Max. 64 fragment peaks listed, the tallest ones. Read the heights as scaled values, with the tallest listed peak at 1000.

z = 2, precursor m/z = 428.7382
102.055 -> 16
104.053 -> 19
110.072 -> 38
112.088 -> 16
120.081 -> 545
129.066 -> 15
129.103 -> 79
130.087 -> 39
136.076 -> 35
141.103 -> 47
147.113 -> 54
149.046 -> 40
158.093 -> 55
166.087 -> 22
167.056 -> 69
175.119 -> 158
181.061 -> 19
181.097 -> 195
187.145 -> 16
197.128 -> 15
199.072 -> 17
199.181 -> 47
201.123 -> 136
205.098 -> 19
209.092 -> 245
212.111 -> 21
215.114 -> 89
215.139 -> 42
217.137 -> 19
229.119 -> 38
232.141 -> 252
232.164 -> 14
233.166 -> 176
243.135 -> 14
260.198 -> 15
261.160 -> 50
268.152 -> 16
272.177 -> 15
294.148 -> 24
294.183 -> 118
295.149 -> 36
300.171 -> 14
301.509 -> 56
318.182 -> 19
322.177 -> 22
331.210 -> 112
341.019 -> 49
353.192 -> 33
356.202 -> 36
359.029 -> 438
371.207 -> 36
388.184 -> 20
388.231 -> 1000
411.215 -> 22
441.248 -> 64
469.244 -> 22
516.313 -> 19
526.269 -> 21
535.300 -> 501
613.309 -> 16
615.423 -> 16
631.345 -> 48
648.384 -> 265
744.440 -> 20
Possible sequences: {"[Gln->pyro-Glu]-QPLFGVGR": "99%"}
Elemental formula: C40H61N11O10 | Theoretical neutral mass: 855.4603 Da | Mass error: +1.8 ppm | Matched intensity: 70% | Cleavages seen: 6 of 7 | From protein: Mitochondrial ribosomal protein S34 (MRPS34, A0A8V0YY68) | Protein positions: 70-77 | Protein's organism: Gallus gallus | Neutral mass: 855.462 Da | Stretches of unproven order: Q1-P2
Fragment assignments: 388.231 (y4) | 120.081 (F immonium) | 535.300 (y5) | 648.384 (y6) | 232.141 (y2) | 209.092 (b2) | 181.097 (a2) | 233.166 (int(LF-CO)) | 175.119 (y1) | 294.183 (a3) | 331.210 (y3) | 215.114 (y2-NH3) | 441.248 (a4) | 158.093 (y1-NH3) | 261.160 (int(LF)) | 371.207 (y4-NH3) | 322.177 (b3) | 469.244 (b4) | 526.269 (b5) | 318.182 (int(LFG)) | 205.098 (int(FG)) | 112.088 (R-NH3 immonium) | 268.152 (y5++)

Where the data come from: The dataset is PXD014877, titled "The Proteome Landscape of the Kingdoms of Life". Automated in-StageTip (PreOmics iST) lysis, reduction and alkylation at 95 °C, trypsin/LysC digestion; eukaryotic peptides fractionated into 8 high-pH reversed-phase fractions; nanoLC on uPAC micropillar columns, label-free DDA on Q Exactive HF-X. Recorded for this sample: organism: Gallus gallus; fraction: high-pH fraction 7. The protein sample was treated with trypsin for digestion. Dissociation method: HCD.